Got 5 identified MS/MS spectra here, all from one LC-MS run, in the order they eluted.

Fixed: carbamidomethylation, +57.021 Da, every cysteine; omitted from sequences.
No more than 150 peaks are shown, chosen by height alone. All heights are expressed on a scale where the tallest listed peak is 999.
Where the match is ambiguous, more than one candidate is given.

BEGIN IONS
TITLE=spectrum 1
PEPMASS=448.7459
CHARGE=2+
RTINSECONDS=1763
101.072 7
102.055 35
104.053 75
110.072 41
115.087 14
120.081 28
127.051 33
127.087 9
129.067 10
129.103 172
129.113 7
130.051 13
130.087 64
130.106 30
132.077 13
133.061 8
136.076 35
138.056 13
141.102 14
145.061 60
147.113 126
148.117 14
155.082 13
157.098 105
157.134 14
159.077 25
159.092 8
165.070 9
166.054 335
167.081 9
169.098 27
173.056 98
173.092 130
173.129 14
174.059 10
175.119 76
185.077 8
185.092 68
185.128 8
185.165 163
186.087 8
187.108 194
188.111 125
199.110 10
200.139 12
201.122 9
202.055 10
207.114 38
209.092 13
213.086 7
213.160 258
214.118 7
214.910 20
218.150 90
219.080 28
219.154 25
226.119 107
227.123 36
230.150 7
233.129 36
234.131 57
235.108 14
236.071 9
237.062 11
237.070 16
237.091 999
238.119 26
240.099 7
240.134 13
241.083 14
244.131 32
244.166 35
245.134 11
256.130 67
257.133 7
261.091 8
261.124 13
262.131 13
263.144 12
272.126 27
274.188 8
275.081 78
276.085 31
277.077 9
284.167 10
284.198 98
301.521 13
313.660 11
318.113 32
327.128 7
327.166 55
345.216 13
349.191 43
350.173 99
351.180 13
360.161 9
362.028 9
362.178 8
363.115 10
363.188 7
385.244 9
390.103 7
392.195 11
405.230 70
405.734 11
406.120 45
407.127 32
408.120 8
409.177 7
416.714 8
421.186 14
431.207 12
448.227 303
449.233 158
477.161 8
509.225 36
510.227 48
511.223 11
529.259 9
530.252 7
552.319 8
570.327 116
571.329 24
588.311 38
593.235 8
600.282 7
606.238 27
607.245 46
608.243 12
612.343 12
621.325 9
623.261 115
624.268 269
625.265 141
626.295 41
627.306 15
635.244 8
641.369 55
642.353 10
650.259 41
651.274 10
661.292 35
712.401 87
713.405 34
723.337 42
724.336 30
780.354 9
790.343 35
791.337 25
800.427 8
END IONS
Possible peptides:
#1 SPAAPQTPK (confident)
Ion assignments:
y1: 147.113
y2: 244.166
y3: 345.216
y5: 570.327
y6: 641.369
y7: 712.401
y8²⁺: 405.230
b2: 185.092
b3: 256.130
b4: 327.166
y1-H2O: 129.103
y1-NH3: 130.087
y5-H2O: 552.319
b2-H2O: 167.081
b3-H2O: 238.119
a2: 157.098
immonium Q: 101.072
y1+i: 148.117
b3+i: 257.133
y8²⁺+i: 405.734
y5+i: 571.329
y7+i: 713.405
Probably co-isolated: DGVNCMAK, charge 2, m/z 447.69; its peaks: b2 173.056, y2 218.150, b3 272.126, y3 349.191, y4 509.225, y5 623.261

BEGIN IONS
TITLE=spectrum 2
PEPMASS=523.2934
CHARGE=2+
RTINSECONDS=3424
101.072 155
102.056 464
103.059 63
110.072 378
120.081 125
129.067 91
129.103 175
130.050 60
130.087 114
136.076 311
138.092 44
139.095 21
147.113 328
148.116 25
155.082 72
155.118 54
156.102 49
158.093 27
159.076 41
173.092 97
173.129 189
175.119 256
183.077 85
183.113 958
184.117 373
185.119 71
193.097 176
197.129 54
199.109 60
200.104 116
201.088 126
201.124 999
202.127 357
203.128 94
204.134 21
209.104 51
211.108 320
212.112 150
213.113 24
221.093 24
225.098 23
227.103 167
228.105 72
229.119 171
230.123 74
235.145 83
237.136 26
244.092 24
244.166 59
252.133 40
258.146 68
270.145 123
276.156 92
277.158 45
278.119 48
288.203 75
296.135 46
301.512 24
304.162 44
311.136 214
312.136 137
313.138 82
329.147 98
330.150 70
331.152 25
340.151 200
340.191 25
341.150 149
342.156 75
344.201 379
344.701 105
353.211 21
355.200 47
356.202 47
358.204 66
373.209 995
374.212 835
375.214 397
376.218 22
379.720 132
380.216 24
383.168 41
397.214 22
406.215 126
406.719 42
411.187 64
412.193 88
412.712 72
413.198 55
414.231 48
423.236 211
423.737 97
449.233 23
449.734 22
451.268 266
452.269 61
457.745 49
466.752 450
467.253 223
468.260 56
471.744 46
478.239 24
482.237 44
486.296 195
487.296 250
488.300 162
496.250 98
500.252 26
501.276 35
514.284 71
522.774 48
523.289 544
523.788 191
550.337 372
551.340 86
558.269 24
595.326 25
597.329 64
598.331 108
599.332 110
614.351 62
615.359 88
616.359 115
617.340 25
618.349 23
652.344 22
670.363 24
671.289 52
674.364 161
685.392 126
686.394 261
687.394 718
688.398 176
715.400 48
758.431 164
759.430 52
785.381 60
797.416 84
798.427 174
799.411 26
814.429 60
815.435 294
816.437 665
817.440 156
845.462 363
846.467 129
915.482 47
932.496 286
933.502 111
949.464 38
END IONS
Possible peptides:
#1 LSSAHVYLR (confident)
Ion assignments:
y1: 175.119
y2: 288.203
y3: 451.268
y4: 550.337
y5: 687.394
y5²⁺: 344.201
y6: 758.431
y6²⁺: 379.720
y7: 845.462
y7²⁺: 423.236
y8: 932.496
y8²⁺: 466.752
b2: 201.124
b5: 496.250
b6: 595.326
y1-NH3: 158.093
y5-NH3: 670.363
y7-H2O²⁺: 414.231
y8-H2O²⁺: 457.745
b2-H2O: 183.113
b3-H2O: 270.145
b5-H2O: 478.239
a2: 173.129
a5: 468.260
precursor-H2O²⁺: 514.284
internal SA: 159.076
internal AH: 209.104
internal HV: 237.136
internal SAH: 296.135
internal SSAH: 383.168
immonium H: 110.072
immonium Y: 136.076
b2+i: 202.127
b2+2i: 203.128
b2+3i: 204.134
y5²⁺+i: 344.701
y7²⁺+i: 423.737
y3+i: 452.269
y8²⁺+i: 467.253
y4+i: 551.340
y5+i: 688.398
y6+i: 759.430
y7+i: 846.467
y8+i: 933.502

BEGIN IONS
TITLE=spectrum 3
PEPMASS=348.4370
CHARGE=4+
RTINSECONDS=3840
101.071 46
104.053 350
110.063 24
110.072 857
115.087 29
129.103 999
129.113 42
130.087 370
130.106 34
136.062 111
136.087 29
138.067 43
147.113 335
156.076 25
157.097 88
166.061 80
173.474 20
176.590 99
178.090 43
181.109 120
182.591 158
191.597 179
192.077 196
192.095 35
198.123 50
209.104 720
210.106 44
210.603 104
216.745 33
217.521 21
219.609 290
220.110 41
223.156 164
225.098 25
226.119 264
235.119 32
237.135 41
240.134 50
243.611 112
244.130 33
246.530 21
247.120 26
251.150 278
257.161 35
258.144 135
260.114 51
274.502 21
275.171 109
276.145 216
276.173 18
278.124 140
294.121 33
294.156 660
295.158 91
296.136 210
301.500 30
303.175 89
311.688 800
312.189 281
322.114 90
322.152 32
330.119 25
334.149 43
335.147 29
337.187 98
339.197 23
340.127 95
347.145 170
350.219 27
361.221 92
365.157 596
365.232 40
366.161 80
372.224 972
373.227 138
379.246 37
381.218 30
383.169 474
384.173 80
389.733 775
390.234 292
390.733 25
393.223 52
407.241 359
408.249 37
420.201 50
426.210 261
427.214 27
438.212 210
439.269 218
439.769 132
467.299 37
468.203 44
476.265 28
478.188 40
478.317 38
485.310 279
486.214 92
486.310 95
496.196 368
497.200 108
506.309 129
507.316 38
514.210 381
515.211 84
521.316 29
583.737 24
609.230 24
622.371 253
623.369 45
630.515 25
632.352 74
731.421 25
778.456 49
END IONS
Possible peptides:
#1 AHSSMVGVHLPQK (confident)
Ion assignments:
y1: 147.113
y2: 275.171
y3: 372.224
y4: 485.310
y5: 622.371
y5²⁺: 311.688
y6²⁺: 361.221
y7: 778.456
y7²⁺: 389.733
y8²⁺: 439.269
b2: 209.104
b3: 296.136
b4: 383.169
b5: 514.210
y1-H2O: 129.103
y1-NH3: 130.087
y2-H2O: 257.161
y2-NH3: 258.144
y4-H2O: 467.299
y5-NH3²⁺: 303.175
y7-NH3²⁺: 381.218
b3-H2O: 278.124
b4-H2O: 365.157
b5-H2O: 496.196
a2: 181.109
a5: 486.214
internal VG: 157.097
internal PQ-CO: 198.123
internal HL-CO: 223.156
internal HS: 225.098
internal PQ: 226.119
internal VH: 237.135
internal HL: 251.150
internal GVH: 294.156
internal VHL: 350.219
internal VGVH: 393.223
internal GVHL: 407.241
internal HLPQ: 476.265
immonium Q: 101.071
immonium M: 104.053
immonium H: 110.072
y1-H2O+i: 130.106
b2+i: 210.106
y2+i: 276.173
internal GVH+i: 295.158
y5²⁺+i: 312.189
b4-H2O+i: 366.161
y3+i: 373.227
b4+i: 384.173
y7²⁺+i: 390.234
y7²⁺+2i: 390.733
y8²⁺+i: 439.769
y4+i: 486.310
b5-H2O+i: 497.200
b5+i: 515.211
y5+i: 623.369

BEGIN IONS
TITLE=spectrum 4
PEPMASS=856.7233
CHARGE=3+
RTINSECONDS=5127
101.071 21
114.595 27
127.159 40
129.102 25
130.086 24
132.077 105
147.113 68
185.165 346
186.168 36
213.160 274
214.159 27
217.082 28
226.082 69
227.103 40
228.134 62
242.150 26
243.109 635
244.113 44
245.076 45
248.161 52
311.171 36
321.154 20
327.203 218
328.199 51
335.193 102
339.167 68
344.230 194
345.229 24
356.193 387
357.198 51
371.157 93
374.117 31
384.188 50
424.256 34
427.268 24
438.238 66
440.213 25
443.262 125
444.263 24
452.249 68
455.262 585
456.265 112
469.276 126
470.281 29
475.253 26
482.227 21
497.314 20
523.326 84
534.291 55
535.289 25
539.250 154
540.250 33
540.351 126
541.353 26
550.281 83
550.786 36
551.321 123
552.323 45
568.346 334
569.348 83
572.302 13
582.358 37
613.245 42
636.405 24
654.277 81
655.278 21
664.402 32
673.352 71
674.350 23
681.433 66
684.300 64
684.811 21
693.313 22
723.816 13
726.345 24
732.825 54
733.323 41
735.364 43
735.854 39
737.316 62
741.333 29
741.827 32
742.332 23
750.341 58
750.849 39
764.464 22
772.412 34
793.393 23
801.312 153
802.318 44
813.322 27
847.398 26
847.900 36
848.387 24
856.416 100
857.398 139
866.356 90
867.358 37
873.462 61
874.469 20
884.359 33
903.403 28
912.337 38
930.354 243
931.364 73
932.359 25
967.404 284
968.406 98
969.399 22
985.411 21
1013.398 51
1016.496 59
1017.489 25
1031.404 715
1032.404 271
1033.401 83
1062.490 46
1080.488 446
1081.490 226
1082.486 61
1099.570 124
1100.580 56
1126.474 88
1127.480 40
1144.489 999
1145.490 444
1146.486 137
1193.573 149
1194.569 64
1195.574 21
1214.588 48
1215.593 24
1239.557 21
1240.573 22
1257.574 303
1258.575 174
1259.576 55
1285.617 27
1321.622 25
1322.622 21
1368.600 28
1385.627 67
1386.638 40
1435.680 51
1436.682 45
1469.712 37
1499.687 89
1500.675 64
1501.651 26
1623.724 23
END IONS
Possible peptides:
#1 DEEPAAAEATNPSADPETVTEPQAK (probable)
Ion assignments:
y1: 147.113
y4: 443.262
y5: 572.302
y6: 673.352
y7: 772.412
y8: 873.462
y10: 1099.570
y10²⁺: 550.281
y11: 1214.588
y12: 1285.617
y14: 1469.712
y14²⁺: 735.364
b2: 245.076
b3: 374.117
b6: 613.245
b8: 813.322
b9: 884.359
b10: 985.411
y1-H2O: 129.102
y1-NH3: 130.086
y3-H2O: 328.199
y14-H2O²⁺: 726.345
b9-H2O: 866.356
b10-H2O: 967.404
a2: 217.082
immonium Q: 101.071
y4+i: 444.263
y10²⁺+i: 550.786
y6+i: 674.350
b9-H2O+i: 867.358
y8+i: 874.469
b10-H2O+i: 968.406
y10+i: 1100.580
y11+i: 1215.593
Probably co-isolated: VINQILTEM(ox)DGM(ox)STK, charge 2, m/z 856.42; its peaks: b2 213.160, y2 248.161, b3 327.203, y3 335.193, b4 455.262, y4 482.227, y5 539.250, b5 568.346, y6 654.277, y7 801.312, y8 930.354, y9 1031.404, y10 1144.489, y11 1257.574, y12 1385.627

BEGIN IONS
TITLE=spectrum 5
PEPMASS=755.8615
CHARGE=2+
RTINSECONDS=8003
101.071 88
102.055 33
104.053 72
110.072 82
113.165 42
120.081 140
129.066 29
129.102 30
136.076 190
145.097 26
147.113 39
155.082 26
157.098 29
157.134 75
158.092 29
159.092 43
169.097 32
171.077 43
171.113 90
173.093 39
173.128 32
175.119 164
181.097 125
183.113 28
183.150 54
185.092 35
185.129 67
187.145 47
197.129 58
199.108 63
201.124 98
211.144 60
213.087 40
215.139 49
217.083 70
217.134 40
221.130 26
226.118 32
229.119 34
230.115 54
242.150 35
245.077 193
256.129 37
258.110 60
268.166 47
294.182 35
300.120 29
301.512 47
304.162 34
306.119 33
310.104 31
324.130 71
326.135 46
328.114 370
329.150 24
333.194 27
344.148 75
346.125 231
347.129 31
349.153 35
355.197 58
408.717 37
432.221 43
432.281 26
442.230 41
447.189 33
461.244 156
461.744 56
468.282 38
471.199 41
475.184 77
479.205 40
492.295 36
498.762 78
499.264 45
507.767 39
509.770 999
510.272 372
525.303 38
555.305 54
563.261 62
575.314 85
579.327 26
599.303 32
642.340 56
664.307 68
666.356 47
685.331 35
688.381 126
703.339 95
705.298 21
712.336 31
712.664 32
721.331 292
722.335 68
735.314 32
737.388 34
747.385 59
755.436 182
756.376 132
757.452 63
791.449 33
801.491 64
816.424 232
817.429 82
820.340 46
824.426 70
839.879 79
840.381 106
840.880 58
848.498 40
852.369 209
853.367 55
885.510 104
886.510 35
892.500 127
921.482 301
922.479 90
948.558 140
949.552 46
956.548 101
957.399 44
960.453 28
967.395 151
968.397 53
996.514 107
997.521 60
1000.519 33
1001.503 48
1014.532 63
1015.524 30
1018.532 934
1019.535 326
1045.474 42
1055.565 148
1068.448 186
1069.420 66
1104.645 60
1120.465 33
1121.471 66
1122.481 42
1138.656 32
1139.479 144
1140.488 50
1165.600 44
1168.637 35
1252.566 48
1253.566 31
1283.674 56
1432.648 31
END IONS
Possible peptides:
#1 DETFPPSASSLGFR (confident)
Ion assignments:
y1: 175.119
y4: 492.295
y5: 579.327
y6: 666.356
y7: 737.388
y8: 824.426
y9: 921.482
y9²⁺: 461.244
y10: 1018.532
y10²⁺: 509.770
y11: 1165.600
b2: 245.077
b3: 346.125
y1-NH3: 158.092
y10-H2O: 1000.519
y10-NH3: 1001.503
b3-H2O: 328.114
b4-H2O: 475.184
a2: 217.083
internal PSA: 256.129
immonium E: 102.055
immonium F: 120.081
b3+i: 347.129
y9²⁺+i: 461.744
y10²⁺+i: 510.272
y9+i: 922.479
y10+i: 1019.535

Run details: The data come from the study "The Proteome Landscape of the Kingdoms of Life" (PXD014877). Conditions of this sample: organism: Gallus gallus; fraction: high-pH fraction 7. The sample was digested using trypsin. Instrument: Q Exactive, HCD.